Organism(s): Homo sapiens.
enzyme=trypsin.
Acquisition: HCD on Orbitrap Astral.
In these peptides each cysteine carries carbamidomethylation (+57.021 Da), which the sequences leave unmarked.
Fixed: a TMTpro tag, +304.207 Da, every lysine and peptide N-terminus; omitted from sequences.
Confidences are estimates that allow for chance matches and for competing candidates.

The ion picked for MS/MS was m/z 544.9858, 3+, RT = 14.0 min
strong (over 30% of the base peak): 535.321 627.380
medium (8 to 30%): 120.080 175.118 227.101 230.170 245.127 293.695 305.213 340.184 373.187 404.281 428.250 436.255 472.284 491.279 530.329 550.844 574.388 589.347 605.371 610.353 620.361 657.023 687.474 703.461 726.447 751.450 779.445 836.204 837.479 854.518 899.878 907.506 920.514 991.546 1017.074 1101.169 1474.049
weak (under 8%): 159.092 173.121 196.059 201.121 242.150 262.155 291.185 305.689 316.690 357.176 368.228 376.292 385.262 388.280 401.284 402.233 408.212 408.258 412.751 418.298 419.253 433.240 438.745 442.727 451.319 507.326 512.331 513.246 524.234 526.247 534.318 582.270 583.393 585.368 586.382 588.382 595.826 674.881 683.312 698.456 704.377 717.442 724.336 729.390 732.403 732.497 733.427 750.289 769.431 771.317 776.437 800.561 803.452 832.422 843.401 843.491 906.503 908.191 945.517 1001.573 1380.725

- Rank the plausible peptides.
  MVPFQVPEILR
Assignment confidence: 99%

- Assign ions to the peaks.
  y1 = 175.118, y3 = 401.284, y4 = 530.329, y5 = 627.380, y6 = 726.447, y7 = 854.518, y8 = 1001.573, b1 = 436.255, b2 = 535.321, b4 = 779.445, b5 = 907.506, y5-NH3 = 610.353, y7-NH3 = 837.479, a1 = 408.258, a2 = 507.326, a4 = 751.450, internal PEI = 340.184, internal PFQ = 373.187, imm(F) = 120.080, cleaved tag = 305.213

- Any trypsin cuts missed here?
  No missed sites.

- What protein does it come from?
  ATP-dependent RNA helicase DHX30 (DHX30, Q7L2E3), residues 803 to 813.

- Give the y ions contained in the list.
  y1, y3, y4, y5, y6, y7 and y8.